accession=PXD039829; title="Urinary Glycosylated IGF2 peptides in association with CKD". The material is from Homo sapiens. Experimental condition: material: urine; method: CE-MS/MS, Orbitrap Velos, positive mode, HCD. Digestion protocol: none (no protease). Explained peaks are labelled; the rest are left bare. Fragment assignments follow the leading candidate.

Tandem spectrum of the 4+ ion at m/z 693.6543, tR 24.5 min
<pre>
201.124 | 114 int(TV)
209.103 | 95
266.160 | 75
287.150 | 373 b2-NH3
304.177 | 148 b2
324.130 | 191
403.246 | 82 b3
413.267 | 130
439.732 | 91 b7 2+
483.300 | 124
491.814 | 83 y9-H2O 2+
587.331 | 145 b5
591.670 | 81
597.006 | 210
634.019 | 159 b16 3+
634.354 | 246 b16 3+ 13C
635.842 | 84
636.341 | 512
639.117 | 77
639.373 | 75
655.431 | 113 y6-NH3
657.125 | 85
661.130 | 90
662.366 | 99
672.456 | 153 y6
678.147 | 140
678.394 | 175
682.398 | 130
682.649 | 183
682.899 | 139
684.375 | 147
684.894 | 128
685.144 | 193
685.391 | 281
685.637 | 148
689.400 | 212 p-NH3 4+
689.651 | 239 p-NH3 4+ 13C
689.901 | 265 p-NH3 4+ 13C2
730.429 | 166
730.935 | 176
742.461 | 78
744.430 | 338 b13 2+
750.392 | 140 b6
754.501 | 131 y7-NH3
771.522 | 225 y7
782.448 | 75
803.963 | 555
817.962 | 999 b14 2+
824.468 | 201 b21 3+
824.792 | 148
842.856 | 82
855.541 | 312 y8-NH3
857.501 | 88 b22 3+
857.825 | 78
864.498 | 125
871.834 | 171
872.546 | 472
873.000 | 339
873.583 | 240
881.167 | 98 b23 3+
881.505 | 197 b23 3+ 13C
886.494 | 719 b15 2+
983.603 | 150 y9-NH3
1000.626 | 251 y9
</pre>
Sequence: FRVPSYQALLRGVFHQTVSRKVAL-(-0.98)
Match confidence: almost certain, 99%
Next best: none
PTMs: amidation on the C-terminus; Chemical formula: C128H207N39O30; Theoretical neutral mass: 2770.5871 Da; Precursor error: +0.4 ppm; Explained intensity: 50%; Protein match: Collagen alpha-1(VI) chain (COL6A1, P12109); Protein positions: 1004-1027; Taxon: Homo sapiens; Neutral mass: 2770.588 Da; Order taken from the database: F1-R2, P4-S5, A8-V13, S19-K21